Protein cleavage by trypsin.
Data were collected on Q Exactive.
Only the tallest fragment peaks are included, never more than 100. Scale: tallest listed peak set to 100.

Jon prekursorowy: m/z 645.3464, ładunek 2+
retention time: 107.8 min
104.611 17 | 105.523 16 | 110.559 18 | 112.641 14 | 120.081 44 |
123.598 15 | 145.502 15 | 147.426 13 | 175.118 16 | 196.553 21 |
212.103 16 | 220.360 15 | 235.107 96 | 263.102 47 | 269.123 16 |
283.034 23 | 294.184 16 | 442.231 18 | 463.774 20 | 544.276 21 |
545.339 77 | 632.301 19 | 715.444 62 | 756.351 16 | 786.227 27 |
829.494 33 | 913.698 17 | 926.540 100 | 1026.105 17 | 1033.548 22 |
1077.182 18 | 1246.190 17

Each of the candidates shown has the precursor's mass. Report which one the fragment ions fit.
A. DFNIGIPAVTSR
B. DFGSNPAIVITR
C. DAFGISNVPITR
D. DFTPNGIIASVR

D. Matching the b and y ions to the spectrum gives 2 for A, 2 for B, 1 for C and 7 for D.

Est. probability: 99%
Fragment matches:
mz,ion
120.081,immonium F
175.118,y(1)
212.103,internal PN
235.107,a(2)
263.102,b(2)
269.123,internal PNG
463.774,y(9)^2
545.339,y(5)
715.444,y(7)
829.494,y(8)
926.540,y(9)